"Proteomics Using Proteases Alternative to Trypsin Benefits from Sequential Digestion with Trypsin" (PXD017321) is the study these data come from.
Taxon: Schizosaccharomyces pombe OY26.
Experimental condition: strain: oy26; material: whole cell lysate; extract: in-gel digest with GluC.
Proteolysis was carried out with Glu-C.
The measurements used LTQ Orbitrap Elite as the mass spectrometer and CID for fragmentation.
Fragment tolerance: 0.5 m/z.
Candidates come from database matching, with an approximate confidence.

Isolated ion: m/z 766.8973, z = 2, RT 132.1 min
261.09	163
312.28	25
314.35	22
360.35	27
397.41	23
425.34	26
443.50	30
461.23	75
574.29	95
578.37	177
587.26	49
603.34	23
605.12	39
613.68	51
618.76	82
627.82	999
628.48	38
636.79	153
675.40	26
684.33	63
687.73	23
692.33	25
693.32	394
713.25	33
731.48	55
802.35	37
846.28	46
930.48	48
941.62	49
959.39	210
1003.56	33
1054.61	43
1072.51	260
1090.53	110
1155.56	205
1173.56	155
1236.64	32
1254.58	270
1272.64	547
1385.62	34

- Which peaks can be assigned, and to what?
  y2 +LE 261.09
y3 +V 360.35
y4 +T 461.23
y5 +L 574.29
y7 +DI 802.35
y8 +Q 930.48
y9 +C[Carbamidomethyl] 1090.53
b5 603.34
b6 +Q 731.48
b7 +D 846.28
b8 +I 959.39
b9 +L 1072.51
b10 +T 1173.56
b11 +V 1272.64
b12 +L 1385.62
b4-H2O 425.34
b6-H2O 713.25
b9-H2O 1054.61
b10-H2O 1155.56
b11-H2O 1254.58

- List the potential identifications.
  LDTIC[Carbamidomethyl]QDILTVLE
Confidence in the match: 0.99
Other candidates: none

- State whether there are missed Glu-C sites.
  Missed sites: 0.

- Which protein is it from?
  Checkpoint signal transducer rad24 (rad24, P42656), residues 95 to 107.